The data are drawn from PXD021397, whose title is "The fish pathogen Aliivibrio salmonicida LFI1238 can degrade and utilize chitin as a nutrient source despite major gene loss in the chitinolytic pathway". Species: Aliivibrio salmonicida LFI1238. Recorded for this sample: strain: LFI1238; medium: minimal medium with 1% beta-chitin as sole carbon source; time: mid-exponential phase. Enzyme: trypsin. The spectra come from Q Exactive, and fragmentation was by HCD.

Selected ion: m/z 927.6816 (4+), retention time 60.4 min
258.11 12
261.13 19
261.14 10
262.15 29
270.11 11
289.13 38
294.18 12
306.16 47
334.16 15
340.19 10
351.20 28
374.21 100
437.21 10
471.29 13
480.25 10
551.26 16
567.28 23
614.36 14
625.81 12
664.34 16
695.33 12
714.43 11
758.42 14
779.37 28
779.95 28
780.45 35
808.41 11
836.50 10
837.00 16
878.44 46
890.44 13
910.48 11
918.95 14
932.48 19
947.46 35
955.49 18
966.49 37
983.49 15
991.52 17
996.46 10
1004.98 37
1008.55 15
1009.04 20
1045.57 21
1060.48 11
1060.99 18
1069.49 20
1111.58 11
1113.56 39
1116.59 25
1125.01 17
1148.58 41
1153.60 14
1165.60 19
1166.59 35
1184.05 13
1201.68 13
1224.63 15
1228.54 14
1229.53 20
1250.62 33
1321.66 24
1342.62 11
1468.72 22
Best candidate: WFNEDKGFGFITQEN(deam)GGPDVFAHFSAIQSEGFK
P(correct): 0.98
Monoisotopic mass: 3706.7005 Da
Precursor mass error: -0.9 ppm
Share of listed intensity explained: 42%
Cleavages seen: 19 of 32
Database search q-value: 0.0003
Organism: Aliivibrio salmonicida
Residues the ladder does not order: W1-F2, N3-F10, T12-Q13, P18-V20, S25-A26, F32-K33
Ion assignments: {"294.18": "y2", "351.20": "y3", "480.25": "y4", "567.28": "y5", "695.33": "y6", "808.41": "y7", "966.49": "y9", "1113.56": "y10", "1250.62": "y11", "625.81": "y11^2", "1321.66": "y12", "1468.72": "y13", "890.44": "y16^2", "918.95": "y17^2", "947.46": "y18^2", "1004.98": "y19^2", "1069.49": "y20^2", "1184.05": "y22^2", "334.16": "b2", "1228.54": "b10", "996.46": "y19-NH3^2", "1060.48": "y20-H2O^2", "1125.01": "y21-NH3^2", "306.16": "a2", "258.11": "int(QE)", "270.11": "int(GPD)", "1060.99": "y20-H2O^2 13C", "1229.53": "b10 13C"}